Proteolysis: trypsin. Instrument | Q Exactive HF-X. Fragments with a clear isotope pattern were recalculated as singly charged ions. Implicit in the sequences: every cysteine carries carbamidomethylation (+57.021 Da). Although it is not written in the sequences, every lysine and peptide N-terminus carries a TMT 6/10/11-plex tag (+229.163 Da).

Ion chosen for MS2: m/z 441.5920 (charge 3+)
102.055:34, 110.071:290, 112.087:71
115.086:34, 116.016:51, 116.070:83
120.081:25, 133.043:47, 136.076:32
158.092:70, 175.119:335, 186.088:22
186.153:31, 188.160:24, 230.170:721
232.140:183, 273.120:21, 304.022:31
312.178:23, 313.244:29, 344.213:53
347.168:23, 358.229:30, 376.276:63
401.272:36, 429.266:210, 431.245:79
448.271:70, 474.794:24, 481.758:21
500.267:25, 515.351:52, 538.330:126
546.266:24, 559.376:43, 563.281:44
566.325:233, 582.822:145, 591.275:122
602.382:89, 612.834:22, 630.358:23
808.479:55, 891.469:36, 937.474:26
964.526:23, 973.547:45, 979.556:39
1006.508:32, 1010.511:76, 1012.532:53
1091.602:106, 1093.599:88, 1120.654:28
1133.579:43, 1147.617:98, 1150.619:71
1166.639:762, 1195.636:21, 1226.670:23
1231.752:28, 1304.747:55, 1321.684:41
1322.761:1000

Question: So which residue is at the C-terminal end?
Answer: Arginine, written R.

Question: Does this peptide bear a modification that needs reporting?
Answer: No modification to report.

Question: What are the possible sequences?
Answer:
1) NSCISKR | 0.85

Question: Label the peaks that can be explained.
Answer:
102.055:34 [unknown], 110.071:290 [unknown], 112.087:71 [imm. R-NH3]
115.086:34 [unknown], 116.016:51 [unknown], 116.070:83 [unknown]
120.081:25 [unknown], 133.043:47 [imm. C(cam)], 136.076:32 [unknown]
158.092:70 [y1-NH3], 175.119:335 [y1], 186.088:22 [unknown]
186.153:31 [unknown], 188.160:24 [unknown], 230.170:721 [cleaved tag]
232.140:183 [unknown], 273.120:21 [unknown], 304.022:31 [unknown]
312.178:23 [unknown], 313.244:29 [unknown], 344.213:53 [b1]
347.168:23 [unknown], 358.229:30 [unknown], 376.276:63 [unknown]
401.272:36 [unknown], 429.266:210 [unknown], 431.245:79 [b2]
448.271:70 [unknown], 474.794:24 [unknown], 481.758:21 [unknown]
500.267:25 [unknown], 515.351:52 [y2-NH3], 538.330:126 [unknown]
546.266:24 [unknown], 559.376:43 [unknown], 563.281:44 [a3]
566.325:233 [unknown], 582.822:145 [unknown], 591.275:122 [b3]
602.382:89 [y3-NH3], 612.834:22 [unknown], 630.358:23 [unknown]
808.479:55 [unknown], 891.469:36 [unknown], 937.474:26 [unknown]
964.526:23 [unknown], 973.547:45 [unknown], 979.556:39 [y6]
1006.508:32 [unknown], 1010.511:76 [unknown], 1012.532:53 [unknown]
1091.602:106 [unknown], 1093.599:88 [unknown], 1120.654:28 [unknown]
1133.579:43 [unknown], 1147.617:98 [unknown], 1150.619:71 [unknown]
1166.639:762 [unknown], 1195.636:21 [unknown], 1226.670:23 [unknown]
1231.752:28 [unknown], 1304.747:55 [unknown], 1321.684:41 [unknown]
1322.761:1000 [prec]

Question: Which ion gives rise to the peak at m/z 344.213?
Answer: m/z: 344.213 | Ion: b1 | Description: the first residue (N), charge 1+

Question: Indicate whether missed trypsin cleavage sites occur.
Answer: 1, on the C-terminal side of K6.

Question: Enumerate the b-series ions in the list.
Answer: b1, b2 and b3.